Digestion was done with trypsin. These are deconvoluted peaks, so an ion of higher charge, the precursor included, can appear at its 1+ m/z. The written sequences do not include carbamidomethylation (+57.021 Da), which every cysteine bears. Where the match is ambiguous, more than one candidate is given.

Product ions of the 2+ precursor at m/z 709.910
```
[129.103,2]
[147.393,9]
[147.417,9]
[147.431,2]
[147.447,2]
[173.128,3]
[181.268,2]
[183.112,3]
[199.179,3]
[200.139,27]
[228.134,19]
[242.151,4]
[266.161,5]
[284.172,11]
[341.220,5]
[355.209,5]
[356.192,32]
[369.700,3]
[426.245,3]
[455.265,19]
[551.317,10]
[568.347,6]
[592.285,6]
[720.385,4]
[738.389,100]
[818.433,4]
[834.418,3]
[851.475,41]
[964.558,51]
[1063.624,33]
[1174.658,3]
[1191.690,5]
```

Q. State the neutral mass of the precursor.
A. In daltons, 1417.805, from (m/z − 1.00728) × 2.

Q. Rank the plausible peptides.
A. NLQVLLPSQAAHK 99%

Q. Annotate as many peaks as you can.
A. 129.103 y1-H2O+, 200.139 a2+, 228.134 b2+, 242.151 int(LQ), 266.161 y2-H2O+, 284.172 y2+, 341.220 int(LQV), 355.209 y3+, 356.192 b3+, 369.700 y7++, 426.245 y4+, 455.265 b4+, 551.317 b5-NH3+, 568.347 b5+, 592.285 int(PSQAAH), 720.385 y7-H2O+, 738.389 y7+, 851.475 y8+, 964.558 y9+, 1063.624 y10+, 1174.658 y11-NH3+, 1191.690 y11+

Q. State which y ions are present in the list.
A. y2, y3, y4, y7, y8, y9, y10 and y11.